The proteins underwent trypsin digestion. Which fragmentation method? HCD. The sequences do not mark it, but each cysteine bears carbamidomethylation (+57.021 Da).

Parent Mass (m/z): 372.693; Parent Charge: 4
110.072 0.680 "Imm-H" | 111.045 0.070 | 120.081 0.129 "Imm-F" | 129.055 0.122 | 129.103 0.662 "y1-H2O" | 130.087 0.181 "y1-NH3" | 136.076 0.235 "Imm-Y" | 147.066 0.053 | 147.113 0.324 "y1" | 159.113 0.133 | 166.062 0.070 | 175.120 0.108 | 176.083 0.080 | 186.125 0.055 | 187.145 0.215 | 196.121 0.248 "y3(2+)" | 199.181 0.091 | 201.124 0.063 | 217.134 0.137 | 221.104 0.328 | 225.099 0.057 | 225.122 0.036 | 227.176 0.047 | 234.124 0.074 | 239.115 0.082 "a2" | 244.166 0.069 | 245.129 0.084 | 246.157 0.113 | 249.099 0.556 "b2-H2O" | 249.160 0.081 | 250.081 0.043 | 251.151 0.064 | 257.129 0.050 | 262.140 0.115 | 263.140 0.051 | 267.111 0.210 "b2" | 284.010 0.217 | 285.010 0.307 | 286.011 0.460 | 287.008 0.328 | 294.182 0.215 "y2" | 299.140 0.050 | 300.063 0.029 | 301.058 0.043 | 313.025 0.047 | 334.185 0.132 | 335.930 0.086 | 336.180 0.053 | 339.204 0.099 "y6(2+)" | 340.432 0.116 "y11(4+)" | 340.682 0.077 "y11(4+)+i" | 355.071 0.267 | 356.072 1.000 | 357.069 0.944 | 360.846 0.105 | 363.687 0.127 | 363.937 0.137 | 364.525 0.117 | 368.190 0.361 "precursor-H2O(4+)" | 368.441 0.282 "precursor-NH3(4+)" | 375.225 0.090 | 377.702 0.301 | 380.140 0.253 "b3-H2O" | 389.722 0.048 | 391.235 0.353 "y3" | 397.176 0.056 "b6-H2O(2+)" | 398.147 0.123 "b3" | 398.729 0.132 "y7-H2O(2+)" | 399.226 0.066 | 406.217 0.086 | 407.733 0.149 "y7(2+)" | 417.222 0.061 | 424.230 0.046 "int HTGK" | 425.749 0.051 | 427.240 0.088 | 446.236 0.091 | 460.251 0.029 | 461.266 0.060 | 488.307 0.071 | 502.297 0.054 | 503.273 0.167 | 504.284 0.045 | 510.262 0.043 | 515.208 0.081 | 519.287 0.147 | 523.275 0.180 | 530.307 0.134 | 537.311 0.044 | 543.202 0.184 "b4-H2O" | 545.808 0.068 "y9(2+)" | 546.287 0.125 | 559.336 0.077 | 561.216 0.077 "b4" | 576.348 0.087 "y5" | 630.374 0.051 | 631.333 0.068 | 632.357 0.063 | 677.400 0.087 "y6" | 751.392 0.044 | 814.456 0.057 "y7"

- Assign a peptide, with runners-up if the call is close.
  EHMYIHTGKPFK
Match confidence: very strong, 99%
Other candidates: none